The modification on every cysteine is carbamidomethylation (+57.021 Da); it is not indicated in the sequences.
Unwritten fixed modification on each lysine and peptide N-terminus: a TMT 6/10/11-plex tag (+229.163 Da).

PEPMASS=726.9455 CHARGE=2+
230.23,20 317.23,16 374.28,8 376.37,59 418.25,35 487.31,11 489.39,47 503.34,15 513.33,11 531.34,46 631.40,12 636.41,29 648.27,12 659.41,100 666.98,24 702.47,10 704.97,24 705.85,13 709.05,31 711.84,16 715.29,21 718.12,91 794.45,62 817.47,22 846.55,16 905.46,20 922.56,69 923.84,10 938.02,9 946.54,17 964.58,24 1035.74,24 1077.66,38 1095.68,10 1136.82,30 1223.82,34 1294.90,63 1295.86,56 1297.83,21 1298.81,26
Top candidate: STIQASFLK (confidence 99%)
Mods: only the fixed ones | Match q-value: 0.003 | From protein: Ras-related protein Rab-21 (PAPYR_3603, A0ABQ8UM07) | Position in protein: 34-42 | Protein's organism: Paratrimastix pyriformis | Precursor neutral mass: 1451.876 Da | Termini: one end was not made by the enzyme | Order taken from the database: A5-S6
Identified fragments:
ion	m/z
y1	376.37
y2	489.39
y3	636.41
y5	794.45
y6	922.56
y7	1035.74
y8	1136.82
b1	317.23
b2	418.25
b3	531.34
b4	659.41
b6	817.47
b7	964.58
b8	1077.66
y6-NH3	905.46
b3-H2O	513.33
b7-H2O	946.54
a3	503.34
a4	631.40
a5	702.47
precursor-H2O²⁺	718.12

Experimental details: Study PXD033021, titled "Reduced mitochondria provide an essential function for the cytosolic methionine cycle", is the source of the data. Species: Paratrimastix pyriformis. Protein digestion was performed with trypsin. Acquisition: CID on Orbitrap Fusion. Fragment masses are of low resolution, good to about 0.5 m/z.